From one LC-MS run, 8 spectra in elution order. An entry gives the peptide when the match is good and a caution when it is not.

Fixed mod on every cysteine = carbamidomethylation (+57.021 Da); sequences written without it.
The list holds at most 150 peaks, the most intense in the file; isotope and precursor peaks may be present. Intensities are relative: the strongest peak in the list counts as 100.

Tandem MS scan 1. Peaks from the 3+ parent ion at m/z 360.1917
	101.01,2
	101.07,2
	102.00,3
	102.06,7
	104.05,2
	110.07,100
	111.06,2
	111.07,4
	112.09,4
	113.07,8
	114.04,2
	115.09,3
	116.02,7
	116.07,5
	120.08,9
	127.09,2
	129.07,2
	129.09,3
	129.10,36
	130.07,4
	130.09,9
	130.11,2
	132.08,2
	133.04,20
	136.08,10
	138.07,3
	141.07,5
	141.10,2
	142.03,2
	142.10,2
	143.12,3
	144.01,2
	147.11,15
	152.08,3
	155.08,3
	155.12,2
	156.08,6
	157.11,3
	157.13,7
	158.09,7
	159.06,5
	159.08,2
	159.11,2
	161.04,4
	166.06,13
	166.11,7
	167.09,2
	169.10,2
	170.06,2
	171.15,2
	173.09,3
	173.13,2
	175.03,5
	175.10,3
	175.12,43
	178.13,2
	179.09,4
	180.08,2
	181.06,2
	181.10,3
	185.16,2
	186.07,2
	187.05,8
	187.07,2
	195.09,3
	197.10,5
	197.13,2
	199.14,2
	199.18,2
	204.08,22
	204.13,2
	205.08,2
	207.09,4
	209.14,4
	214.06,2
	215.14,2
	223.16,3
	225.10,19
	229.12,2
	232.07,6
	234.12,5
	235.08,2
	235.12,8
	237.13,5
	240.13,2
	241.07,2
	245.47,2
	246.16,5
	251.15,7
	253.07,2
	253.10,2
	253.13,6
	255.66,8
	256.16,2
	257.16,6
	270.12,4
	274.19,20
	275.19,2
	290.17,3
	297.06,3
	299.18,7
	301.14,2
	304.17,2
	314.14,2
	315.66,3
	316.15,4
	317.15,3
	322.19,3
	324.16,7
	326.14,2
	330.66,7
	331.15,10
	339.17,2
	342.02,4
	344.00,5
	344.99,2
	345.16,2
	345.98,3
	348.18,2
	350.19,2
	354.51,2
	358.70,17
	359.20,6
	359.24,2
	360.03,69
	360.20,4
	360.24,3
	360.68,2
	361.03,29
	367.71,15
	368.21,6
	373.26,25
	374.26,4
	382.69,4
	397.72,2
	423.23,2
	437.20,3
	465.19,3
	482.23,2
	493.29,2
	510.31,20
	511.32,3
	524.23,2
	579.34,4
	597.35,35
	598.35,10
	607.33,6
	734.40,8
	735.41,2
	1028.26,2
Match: CAIHSHVVR
Certainty: secure, 99%
Monoisotopic mass: 1077.5502 Da | Bond coverage: 7 of 8
Assigned peaks: 110.07 [Imm-H] | 111.07 [Imm-H M+1] | 112.09 [Imm-R-NH3] | 133.04 [a1+] | 157.11 [y1-H2O+] | 158.09 [y1-NH3+] | 171.15 [int(VV-CO)] | 175.12 [y1+] | 197.10 [int(HS-CO)] | 199.14 [int(VV)] | 204.08 [a2+] | 205.08 [a2+ M+1] | 207.09 [int(HS-H2O)] | 209.14 [int(HV-CO)] | 214.06 [b2-H2O+] | 223.16 [int(IH-CO)] | 225.10 [int(HS)] | 232.07 [b2+] | 237.13 [int(HV)] | 245.47 [y6+++] | 251.15 [int(IH)] | 255.66 [y4++] | 256.16 [y4++ M+1] | 257.16 [y2-NH3+] | 274.19 [y2+] | 275.19 [y2+ M+1] | 290.17 [y5-H2O++] | 299.18 [y5++] | 322.19 [int(AIH)] | 324.16 [int(SHV)] | 345.16 [b3+] | 354.51 [precursor-NH3+++] | 367.71 [y6++] | 368.21 [y6++ M+1] | 373.26 [y3+] | 374.26 [y3+ M+1] | 423.23 [int(SHVV)] | 493.29 [y4-NH3+] | 510.31 [y4+] | 511.32 [y4+ M+1] | 579.34 [y5-H2O+] | 597.35 [y5+] | 598.35 [y5+ M+1] | 734.40 [y6+] | 735.41 [y6+ M+1]

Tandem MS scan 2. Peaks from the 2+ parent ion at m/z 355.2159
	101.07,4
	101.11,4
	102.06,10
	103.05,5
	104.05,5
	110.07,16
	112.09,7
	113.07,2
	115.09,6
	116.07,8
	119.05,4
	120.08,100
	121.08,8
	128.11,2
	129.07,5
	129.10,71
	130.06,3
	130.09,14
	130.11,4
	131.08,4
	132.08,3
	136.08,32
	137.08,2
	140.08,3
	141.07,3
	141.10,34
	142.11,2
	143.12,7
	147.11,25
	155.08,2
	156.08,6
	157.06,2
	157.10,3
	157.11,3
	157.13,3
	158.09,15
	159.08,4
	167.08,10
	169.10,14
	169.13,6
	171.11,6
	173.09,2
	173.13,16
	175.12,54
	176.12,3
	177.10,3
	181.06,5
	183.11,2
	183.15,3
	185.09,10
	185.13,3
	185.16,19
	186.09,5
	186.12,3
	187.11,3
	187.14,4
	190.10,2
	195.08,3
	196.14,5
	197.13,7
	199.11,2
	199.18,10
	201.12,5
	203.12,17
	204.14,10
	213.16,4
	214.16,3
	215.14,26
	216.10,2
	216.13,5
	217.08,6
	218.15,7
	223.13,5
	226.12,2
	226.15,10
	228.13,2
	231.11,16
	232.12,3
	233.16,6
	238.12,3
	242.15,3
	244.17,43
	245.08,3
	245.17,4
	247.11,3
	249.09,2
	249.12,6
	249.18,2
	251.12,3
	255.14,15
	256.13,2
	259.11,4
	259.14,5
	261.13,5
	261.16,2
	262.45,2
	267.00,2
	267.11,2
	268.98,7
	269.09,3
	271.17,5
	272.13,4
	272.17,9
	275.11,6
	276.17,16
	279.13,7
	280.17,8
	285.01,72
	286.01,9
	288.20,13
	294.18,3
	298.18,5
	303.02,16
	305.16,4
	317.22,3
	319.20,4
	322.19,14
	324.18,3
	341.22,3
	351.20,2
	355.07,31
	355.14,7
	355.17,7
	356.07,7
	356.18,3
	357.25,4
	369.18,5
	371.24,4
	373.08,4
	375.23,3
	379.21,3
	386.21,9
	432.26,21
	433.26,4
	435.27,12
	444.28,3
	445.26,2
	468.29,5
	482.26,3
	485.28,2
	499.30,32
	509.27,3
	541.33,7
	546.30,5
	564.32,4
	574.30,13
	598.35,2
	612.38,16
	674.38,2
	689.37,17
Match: PAPSLPK
Certainty: uncertain, 55%
Alternatives: another sequence or form, uncertain, 45%
Assigned peaks: 101.11 [Imm-K] | 129.10 [y1-H2O+] | 130.09 [y1-NH3+] | 130.11 [y1-H2O+ M+1] | 141.10 [a2+] | 142.11 [a2+ M+1] | 147.11 [y1+] | 169.10 [b2+] | 226.15 [y2-H2O+] | 244.17 [y2+] | 245.17 [y2+ M+1] | 271.17 [y5++] | 298.18 [y6-NH3++] | 357.25 [y3+] | 444.28 [y4+] | 541.33 [y5+]

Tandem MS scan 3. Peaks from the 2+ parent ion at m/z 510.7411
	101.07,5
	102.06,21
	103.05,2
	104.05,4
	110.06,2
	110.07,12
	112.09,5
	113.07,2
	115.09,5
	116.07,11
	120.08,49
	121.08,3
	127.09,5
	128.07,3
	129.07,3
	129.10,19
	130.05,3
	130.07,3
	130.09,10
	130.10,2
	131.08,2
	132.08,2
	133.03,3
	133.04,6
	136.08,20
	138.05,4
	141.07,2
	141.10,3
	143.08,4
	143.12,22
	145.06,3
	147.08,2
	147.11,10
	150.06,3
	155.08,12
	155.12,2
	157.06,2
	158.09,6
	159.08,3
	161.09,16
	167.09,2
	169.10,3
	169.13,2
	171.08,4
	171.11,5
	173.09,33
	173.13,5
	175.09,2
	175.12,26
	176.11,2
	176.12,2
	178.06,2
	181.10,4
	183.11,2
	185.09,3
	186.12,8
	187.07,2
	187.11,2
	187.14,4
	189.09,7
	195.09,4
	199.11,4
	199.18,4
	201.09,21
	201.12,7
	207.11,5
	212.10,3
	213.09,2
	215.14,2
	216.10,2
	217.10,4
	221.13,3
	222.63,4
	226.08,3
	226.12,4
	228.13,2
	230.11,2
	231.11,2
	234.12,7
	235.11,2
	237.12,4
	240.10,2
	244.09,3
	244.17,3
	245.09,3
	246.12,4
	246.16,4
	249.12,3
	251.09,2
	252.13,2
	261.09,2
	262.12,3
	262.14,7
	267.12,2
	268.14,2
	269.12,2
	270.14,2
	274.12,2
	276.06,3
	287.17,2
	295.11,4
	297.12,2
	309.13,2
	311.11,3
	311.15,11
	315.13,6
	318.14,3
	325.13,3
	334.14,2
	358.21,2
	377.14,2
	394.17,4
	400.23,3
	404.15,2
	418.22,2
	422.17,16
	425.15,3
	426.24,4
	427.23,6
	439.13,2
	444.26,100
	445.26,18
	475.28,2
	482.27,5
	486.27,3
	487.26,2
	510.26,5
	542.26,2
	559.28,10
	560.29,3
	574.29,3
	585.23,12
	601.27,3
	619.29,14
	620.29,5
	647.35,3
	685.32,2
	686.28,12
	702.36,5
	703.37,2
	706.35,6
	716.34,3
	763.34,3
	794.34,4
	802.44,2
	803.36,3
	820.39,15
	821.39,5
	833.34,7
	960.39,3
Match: AENFDPTAR
Certainty: secure, 99%
Monoisotopic mass: 1019.4672 Da | Bond coverage: 6 of 8
Assigned peaks: 102.06 [Imm-E] | 112.09 [Imm-R-NH3] | 120.08 [Imm-F] | 121.08 [Imm-F M+1] | 158.09 [y1-NH3+] | 173.09 [a2+] | 175.12 [y1+] | 176.12 [y1+ M+1] | 201.09 [b2+] | 222.63 [y4++] | 246.16 [y2+] | 252.13 [int(PTA-H2O)] | 270.14 [int(PTA)] | 297.12 [b3-H2O+] | 315.13 [b3+] | 377.14 [int(NFD)] | 426.24 [y4-H2O+] | 427.23 [y4-NH3+] | 444.26 [y4+] | 445.26 [y4+ M+1] | 542.26 [y5-NH3+] | 559.28 [y5+] | 560.29 [y5+ M+1] | 706.35 [y6+] | 803.36 [y7-NH3+] | 820.39 [y7+] | 821.39 [y7+ M+1]

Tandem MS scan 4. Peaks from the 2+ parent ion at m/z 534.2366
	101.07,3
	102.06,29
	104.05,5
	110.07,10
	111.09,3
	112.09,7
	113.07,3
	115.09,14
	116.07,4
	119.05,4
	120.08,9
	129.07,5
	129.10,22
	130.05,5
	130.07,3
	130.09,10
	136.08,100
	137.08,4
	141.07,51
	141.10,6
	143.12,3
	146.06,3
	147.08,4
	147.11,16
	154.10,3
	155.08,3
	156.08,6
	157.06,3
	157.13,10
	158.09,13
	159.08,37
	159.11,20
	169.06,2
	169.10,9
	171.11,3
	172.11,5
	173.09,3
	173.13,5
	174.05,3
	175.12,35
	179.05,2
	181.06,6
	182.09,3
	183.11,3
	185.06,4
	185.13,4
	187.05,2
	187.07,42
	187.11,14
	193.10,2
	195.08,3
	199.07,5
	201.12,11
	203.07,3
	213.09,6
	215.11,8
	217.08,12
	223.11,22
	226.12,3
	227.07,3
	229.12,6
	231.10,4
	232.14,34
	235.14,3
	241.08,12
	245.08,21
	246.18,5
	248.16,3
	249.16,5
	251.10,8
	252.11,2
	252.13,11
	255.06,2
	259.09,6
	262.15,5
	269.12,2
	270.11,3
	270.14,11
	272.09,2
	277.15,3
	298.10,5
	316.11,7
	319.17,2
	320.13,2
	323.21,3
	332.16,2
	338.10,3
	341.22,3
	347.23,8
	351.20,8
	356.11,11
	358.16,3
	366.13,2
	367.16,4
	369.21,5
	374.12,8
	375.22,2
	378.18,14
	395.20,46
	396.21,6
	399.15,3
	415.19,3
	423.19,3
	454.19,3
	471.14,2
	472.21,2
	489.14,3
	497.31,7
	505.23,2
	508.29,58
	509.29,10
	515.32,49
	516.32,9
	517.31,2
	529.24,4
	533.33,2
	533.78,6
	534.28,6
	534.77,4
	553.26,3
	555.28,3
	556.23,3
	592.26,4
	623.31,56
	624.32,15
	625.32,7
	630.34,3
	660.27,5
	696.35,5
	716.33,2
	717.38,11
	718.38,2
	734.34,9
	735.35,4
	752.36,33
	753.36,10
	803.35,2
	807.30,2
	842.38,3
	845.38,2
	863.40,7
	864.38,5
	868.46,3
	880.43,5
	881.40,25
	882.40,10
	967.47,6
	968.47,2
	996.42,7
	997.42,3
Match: ADEEDLYGR
Certainty: secure, 99%
Monoisotopic mass: 1066.4567 Da | Bond coverage: 8 of 8
Assigned peaks: 102.06 [Imm-E] | 112.09 [Imm-R-NH3] | 136.08 [Imm-Y] | 137.08 [Imm-Y M+1] | 158.09 [y1-NH3+] | 159.08 [a2+] | 169.06 [b2-H2O+] | 175.12 [y1+] | 187.07 [b2+] | 201.12 [int(DL-CO)] | 215.11 [y2-NH3+] | 217.08 [int(DE-CO)] | 227.07 [int(DE-H2O)] | 229.12 [int(DL)] | 231.10 [int(EE-CO)] | 232.14 [y2+] | 241.08 [int(EE-H2O)] | 245.08 [int(DE)] | 249.16 [int(LY-CO)] | 259.09 [int(EE)] | 277.15 [int(LY)] | 298.10 [b3-H2O+] | 316.11 [b3+] | 356.11 [int(DEE-H2O)] | 358.16 [int(EDL)] | 374.12 [int(DEE)] | 378.18 [y3-NH3+] | 395.20 [y3+] | 396.21 [y3+ M+1] | 508.29 [y4+] | 509.29 [y4+ M+1] | 623.31 [y5+] | 624.32 [y5+ M+1] | 625.32 [y5+ M+2] | 734.34 [y6-H2O+] | 735.35 [y6-H2O+ M+1] | 752.36 [y6+] | 753.36 [y6+ M+1] | 863.40 [y7-H2O+] | 881.40 [y7+] | 882.40 [y7+ M+1] | 996.42 [y8+] | 997.42 [y8+ M+1]

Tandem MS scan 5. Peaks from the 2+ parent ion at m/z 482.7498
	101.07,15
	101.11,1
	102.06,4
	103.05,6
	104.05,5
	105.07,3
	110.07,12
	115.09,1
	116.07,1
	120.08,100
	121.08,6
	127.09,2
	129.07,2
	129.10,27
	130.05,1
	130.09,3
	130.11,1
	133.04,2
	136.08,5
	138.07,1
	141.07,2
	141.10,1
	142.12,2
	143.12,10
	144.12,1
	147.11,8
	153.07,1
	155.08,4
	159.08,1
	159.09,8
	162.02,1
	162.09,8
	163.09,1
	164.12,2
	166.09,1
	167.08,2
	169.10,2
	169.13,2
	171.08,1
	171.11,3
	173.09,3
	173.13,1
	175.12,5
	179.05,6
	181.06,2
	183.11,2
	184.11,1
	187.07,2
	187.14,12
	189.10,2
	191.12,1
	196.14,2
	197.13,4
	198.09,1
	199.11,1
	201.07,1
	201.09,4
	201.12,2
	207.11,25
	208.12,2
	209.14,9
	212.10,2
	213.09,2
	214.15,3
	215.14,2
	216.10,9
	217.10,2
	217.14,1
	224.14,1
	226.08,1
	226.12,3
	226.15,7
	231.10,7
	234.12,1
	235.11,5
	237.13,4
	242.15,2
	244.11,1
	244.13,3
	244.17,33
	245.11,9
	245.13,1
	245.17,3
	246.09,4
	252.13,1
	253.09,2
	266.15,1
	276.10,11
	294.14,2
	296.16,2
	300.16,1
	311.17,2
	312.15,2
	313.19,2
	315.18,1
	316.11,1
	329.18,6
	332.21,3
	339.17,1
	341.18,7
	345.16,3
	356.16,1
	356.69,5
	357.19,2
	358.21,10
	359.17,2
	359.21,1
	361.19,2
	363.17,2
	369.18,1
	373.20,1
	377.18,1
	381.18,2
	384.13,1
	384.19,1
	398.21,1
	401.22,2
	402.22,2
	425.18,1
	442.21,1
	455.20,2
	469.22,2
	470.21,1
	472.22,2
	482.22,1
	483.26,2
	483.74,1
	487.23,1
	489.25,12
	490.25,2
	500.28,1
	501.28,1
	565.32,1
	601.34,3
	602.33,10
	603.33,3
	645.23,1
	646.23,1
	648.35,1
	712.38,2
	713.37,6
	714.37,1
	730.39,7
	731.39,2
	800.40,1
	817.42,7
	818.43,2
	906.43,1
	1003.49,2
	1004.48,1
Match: FSQIMNPK
Certainty: secure, 99%
Monoisotopic mass: 963.4848 Da | Bond coverage: 7 of 7
Assigned peaks: 101.07 [Imm-Q] | 101.11 [Imm-K] | 104.05 [Imm-M] | 120.08 [Imm-F] | 121.08 [Imm-F M+1] | 129.10 [y1-H2O+] | 130.09 [y1-NH3+] | 130.11 [y1-H2O+ M+1] | 147.11 [y1+] | 184.11 [int(NP-CO)] | 198.09 [int(SQ-H2O)] | 207.11 [a2+] | 208.12 [a2+ M+1] | 212.10 [int(NP)] | 214.15 [int(QI-CO)] | 216.10 [int(SQ)] | 217.10 [b2-H2O+] | 217.14 [int(IM-CO)] | 226.15 [y2-H2O+] | 235.11 [b2+] | 242.15 [int(QI)] | 244.17 [y2+] | 245.13 [int(IM)] | 245.17 [y2+ M+1] | 246.09 [int(MN)] | 311.17 [int(SQI-H2O)] | 329.18 [int(SQI)] | 341.18 [y3-NH3+] | 345.16 [b3-H2O+] | 358.21 [y3+] | 359.17 [int(IMN)] | 359.21 [y3+ M+1] | 363.17 [b3+] | 472.22 [y4-NH3+] | 487.23 [int(QIMN)] | 489.25 [y4+] | 490.25 [y4+ M+1] | 602.33 [y5+] | 603.33 [y5+ M+1] | 713.37 [y6-NH3+] | 714.37 [y6-NH3+ M+1] | 730.39 [y6+] | 731.39 [y6+ M+1] | 800.40 [y7-NH3+] | 817.42 [y7+] | 818.43 [y7+ M+1]

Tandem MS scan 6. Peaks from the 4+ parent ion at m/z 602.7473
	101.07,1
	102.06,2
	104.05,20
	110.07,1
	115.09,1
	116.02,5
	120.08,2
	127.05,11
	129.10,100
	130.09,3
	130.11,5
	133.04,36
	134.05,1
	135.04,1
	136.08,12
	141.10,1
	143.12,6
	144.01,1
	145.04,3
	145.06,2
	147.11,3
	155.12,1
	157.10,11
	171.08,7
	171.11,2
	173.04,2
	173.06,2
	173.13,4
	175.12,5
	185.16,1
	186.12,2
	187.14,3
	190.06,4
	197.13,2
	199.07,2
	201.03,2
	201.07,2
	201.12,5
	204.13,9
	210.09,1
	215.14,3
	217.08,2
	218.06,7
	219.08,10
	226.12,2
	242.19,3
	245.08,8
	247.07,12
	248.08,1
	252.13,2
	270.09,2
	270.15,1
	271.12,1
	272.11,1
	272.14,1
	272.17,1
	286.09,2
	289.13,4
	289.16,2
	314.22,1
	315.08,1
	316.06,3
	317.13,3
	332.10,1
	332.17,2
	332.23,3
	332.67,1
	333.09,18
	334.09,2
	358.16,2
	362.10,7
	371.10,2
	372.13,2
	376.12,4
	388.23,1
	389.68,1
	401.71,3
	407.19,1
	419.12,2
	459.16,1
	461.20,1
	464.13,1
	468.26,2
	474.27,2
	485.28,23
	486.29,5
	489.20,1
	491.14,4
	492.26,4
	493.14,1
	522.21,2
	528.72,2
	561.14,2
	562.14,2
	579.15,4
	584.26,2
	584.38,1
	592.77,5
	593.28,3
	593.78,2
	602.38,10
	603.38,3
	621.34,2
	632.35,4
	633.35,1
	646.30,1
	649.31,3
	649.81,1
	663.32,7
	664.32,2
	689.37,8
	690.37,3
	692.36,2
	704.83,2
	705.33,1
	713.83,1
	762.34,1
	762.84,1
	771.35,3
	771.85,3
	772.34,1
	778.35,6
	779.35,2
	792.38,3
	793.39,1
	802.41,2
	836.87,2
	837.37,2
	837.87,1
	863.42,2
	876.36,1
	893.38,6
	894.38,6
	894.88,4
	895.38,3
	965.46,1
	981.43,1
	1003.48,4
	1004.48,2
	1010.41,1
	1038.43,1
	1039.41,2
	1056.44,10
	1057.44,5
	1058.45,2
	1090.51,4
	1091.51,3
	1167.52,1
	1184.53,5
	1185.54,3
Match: GVCGDMDMDEIKYDDGNCKGK with an M+1 precursor
Certainty: secure, 99%
Monoisotopic mass: 2405.9596 Da | Bond coverage: 15 of 20
Assigned peaks: 102.06 [Imm-E] | 104.05 [Imm-M] | 129.10 [a2+] | 130.09 [y1-NH3+] | 130.11 [a2+ M+1] | 133.04 [Imm-C(cam)] | 134.05 [Imm-C(cam) M+1] | 136.08 [Imm-Y] | 145.06 [int(GD-CO)] | 147.11 [y1+] | 157.10 [b2+] | 173.06 [int(GD)] | 186.12 [y2-H2O+] | 190.06 [int(CG-CO)] | 204.13 [y2+] | 217.08 [int(DE-CO)] | 218.06 [int(CG)] | 219.08 [int(DM-CO)] | 242.19 [int(IK)] | 245.08 [int(DE)] | 247.07 [int(DM)] | 248.08 [int(DM) M+1] | 289.13 [a3+] | 314.22 [y3-H2O+] | 317.13 [b3+] | 332.10 [int(GNC)] | 332.17 [y6++] | 332.23 [y3+] | 332.67 [y6++ M+1] | 333.09 [int(CGD)] | 334.09 [int(CGD) M+1] | 358.16 [int(DEI)] | 362.10 [int(DMD)] | 376.12 [int(MDE)] | 389.68 [y7++] | 407.19 [int(KYD)] | 419.12 [int(GDMD)] | 464.13 [int(CGDM)] | 489.20 [int(MDEI)] | 491.14 [int(DMDE)] | 492.26 [y4+] | 493.14 [int(DMDM)] | 522.21 [int(KYDD)] | 528.72 [y9++] | 584.26 [y10-NH3++] | 592.77 [y10++] | 593.28 [y10++ M+1] | 646.30 [y6-NH3+] | 649.31 [y11++] | 649.81 [y11++ M+1] | 663.32 [y6+] | 664.32 [y6+ M+1] | 704.83 [y12-H2O++] | 705.33 [y12-H2O++ M+1] | 713.83 [y12++] | 762.34 [y13-H2O++] | 762.84 [y13-H2O++ M+1] | 771.35 [y13++] | 771.85 [y13++ M+1] | 772.34 [y13++ M+2] | 778.35 [y7+] | 779.35 [y7+ M+1] | 836.87 [y14++] | 837.37 [y14++ M+1] | 876.36 [y8-NH3+] | 893.38 [y8+] | 894.38 [y8+ M+1] | 895.38 [y8+ M+2] | 1038.43 [y9-H2O+] | 1039.41 [y9-NH3+] | 1056.44 [y9+] | 1057.44 [y9+ M+1] | 1058.45 [y9+ M+2] | 1184.53 [y10+] | 1185.54 [y10+ M+1]

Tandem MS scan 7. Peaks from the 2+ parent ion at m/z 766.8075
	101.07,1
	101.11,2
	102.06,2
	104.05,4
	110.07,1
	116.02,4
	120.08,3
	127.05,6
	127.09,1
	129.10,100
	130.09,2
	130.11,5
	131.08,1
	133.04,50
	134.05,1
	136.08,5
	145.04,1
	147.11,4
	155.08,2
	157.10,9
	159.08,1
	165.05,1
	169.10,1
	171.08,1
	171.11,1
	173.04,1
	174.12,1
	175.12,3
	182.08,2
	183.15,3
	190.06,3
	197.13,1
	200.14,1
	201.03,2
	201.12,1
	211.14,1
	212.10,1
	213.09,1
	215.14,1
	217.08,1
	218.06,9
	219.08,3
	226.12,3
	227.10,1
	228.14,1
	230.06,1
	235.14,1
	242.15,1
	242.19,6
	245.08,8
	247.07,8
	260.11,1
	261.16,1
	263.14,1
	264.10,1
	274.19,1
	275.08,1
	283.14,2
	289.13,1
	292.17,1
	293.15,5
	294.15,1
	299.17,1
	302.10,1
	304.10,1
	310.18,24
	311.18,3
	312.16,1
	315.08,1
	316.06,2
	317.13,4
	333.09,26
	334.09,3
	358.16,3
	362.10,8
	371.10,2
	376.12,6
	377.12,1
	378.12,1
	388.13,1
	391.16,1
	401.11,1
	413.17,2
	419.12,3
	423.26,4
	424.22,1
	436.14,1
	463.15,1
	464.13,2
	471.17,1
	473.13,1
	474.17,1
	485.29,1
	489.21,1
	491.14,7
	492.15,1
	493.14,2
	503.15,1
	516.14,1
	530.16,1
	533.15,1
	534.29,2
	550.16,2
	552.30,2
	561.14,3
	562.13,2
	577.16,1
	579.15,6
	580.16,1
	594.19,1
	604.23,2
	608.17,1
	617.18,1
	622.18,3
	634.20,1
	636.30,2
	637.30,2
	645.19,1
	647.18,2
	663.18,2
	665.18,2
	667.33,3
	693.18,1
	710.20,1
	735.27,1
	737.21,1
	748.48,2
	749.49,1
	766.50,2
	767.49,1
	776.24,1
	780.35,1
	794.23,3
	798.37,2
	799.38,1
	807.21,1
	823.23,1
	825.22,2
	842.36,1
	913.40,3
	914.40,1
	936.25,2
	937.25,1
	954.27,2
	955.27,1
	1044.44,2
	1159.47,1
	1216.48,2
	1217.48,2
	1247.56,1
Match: GVCGDMDMDEIKY
Certainty: secure, 99%
Monoisotopic mass: 1531.5993 Da | Bond coverage: 11 of 12
Assigned peaks: 101.11 [Imm-K] | 102.06 [Imm-E] | 104.05 [Imm-M] | 129.10 [a2+] | 130.11 [a2+ M+1] | 133.04 [Imm-C(cam)] | 134.05 [Imm-C(cam) M+1] | 136.08 [Imm-Y] | 157.10 [b2+] | 182.08 [y1+] | 190.06 [int(CG-CO)] | 217.08 [int(DE-CO)] | 218.06 [int(CG)] | 219.08 [int(DM-CO)] | 242.19 [int(IK)] | 245.08 [int(DE)] | 247.07 [int(DM)] | 260.11 [int(VC)] | 289.13 [a3+] | 292.17 [y2-H2O+] | 293.15 [y2-NH3+] | 294.15 [y2-NH3+ M+1] | 304.10 [int(GDM)] | 310.18 [y2+] | 311.18 [y2+ M+1] | 317.13 [b3+] | 333.09 [int(CGD)] | 334.09 [int(CGD) M+1] | 358.16 [int(DEI)] | 362.10 [int(DMD)] | 376.12 [int(MDE)] | 377.12 [int(MDE) M+1] | 378.12 [int(MDM)] | 419.12 [int(GDMD)] | 423.26 [y3+] | 464.13 [int(CGDM)] | 491.14 [int(DMDE)] | 493.14 [int(DMDM)] | 534.29 [y4-H2O+] | 552.30 [y4+] | 667.33 [y5+] | 798.37 [y6+] | 913.40 [y7+] | 914.40 [y7+ M+1] | 1044.44 [y8+] | 1159.47 [y9+] | 1216.48 [y10+] | 1217.48 [y10+ M+1]

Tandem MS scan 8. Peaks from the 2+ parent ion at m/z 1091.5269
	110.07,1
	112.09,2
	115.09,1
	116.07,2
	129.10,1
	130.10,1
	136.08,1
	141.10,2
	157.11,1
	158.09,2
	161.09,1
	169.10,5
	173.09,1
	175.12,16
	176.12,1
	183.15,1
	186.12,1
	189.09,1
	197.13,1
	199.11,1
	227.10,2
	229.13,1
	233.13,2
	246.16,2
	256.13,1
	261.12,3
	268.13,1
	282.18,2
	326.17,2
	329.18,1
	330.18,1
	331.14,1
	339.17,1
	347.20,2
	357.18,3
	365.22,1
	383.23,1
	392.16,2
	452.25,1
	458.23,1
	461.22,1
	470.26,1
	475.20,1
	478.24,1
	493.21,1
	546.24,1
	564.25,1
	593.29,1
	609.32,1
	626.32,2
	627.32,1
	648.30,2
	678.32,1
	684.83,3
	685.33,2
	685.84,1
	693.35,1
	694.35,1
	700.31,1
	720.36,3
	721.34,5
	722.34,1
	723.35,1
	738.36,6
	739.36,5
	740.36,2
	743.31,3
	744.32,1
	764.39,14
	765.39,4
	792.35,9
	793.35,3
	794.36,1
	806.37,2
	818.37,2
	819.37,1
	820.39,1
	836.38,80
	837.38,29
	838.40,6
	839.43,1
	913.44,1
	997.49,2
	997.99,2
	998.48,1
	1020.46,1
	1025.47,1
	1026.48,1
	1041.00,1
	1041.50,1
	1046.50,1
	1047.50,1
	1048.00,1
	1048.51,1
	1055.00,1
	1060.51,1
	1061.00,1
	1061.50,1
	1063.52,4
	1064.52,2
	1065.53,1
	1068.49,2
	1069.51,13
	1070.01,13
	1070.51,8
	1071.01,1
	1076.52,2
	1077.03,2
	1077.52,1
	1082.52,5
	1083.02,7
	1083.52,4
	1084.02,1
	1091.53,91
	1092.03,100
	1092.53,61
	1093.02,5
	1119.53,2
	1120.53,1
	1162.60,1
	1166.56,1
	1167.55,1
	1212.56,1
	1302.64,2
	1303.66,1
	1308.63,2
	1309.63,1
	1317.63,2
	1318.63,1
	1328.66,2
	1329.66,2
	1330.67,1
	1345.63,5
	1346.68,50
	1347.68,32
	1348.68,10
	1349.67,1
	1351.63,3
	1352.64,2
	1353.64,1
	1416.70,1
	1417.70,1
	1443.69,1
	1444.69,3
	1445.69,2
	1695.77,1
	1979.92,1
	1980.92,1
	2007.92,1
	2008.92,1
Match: TSPALTQDPSVPEVPYMTAR + a sodium ion in place of a proton (+21.982 Da) (site open)
Certainty: probable, 90%
Assigned peaks: 112.09 [Imm-R-NH3] | 136.08 [Imm-Y] | 141.10 [int(PA-CO)] | 157.11 [y1-H2O+] | 158.09 [y1-NH3+] | 161.09 [a2+] | 169.10 [int(PA)] | 173.09 [int(TA)] | 175.12 [y1+] | 176.12 [y1+ M+1] | 189.09 [b2+] | 197.13 [int(VP)] | 199.11 [int(PE-CO)] | 227.10 [int(PE)] | 229.13 [y2-NH3+] | 233.13 [int(PY-CO)] | 246.16 [y2+] | 256.13 [int(SPA)] | 261.12 [int(PY)] | 268.13 [b3-H2O+] | 282.18 [int(PAL)] | 326.17 [int(VPE)] | 329.18 [a4+] | 330.18 [y3-NH3+] | 339.17 [b4-H2O+] | 347.20 [y3+] | 357.18 [b4+] | 383.23 [int(PALT)] | 392.16 [int(PYM)] | 452.25 [b5-H2O+] | 461.22 [y4-NH3+] | 470.26 [b5+] | 478.24 [y4+] | 493.21 [int(PYMT)] | 564.25 [int(PYMTA)] | 609.32 [int(PSVPEV)] | 648.30 [int(PALTQD[Cation:Na])] | 721.34 [y6-NH3+] | 722.34 [y6-NH3+ M+1] | 738.36 [y6+] | 739.36 [y6+ M+1] | 740.36 [y6+ M+2] | 818.37 [b8-H2O+] | 819.37 [b8-H2O+ M+1] | 820.39 [y7-NH3+] | 836.38 [b8+] | 837.38 [b8+ M+1] | 913.44 [y16++] | 997.49 [y18++] | 997.99 [y18++ M+1] | 998.48 [y18++ M+2] | 1020.46 [b10+] | 1041.00 [y19++] | 1041.50 [y19++ M+1] | 1046.50 [y9-NH3+] | 1063.52 [y9+] | 1064.52 [y9+ M+1] | 1065.53 [y9+ M+2] | 1082.52 [precursor-H2O++] | 1083.02 [precursor-H2O++ M+1] | 1083.52 [precursor-H2O++ M+2] | 1084.02 [precursor-H2O++ M+3] | 1091.53 [precursor++] | 1092.03 [precursor++ M+1] | 1092.53 [precursor++ M+2] | 1119.53 [b11+] | 1120.53 [b11+ M+1] | 1162.60 [y10+] | 1317.63 [a13+] | 1318.63 [a13+ M+1] | 1328.66 [y12-H2O+] | 1329.66 [y12-H2O+ M+1] | 1330.67 [y12-H2O+ M+2] | 1345.63 [b13+] | 1346.68 [y12+] | 1347.68 [y12+ M+1] | 1348.68 [y12+ M+2] | 1416.70 [a14+] | 1417.70 [a14+ M+1] | 1444.69 [b14+] | 1445.69 [b14+ M+1] | 1695.77 [y15-NH3+] | 2007.92 [b19+] | 2008.92 [b19+ M+1]

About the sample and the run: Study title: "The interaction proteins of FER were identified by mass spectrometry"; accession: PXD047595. Species sampled: Arabidopsis thaliana. Conditions of this sample: genotype: FER-GFP transgenic; treatment: FER-GFP pull-down. Enzyme: trypsin. Spectra were recorded on Q Exactive Plus using HCD fragmentation.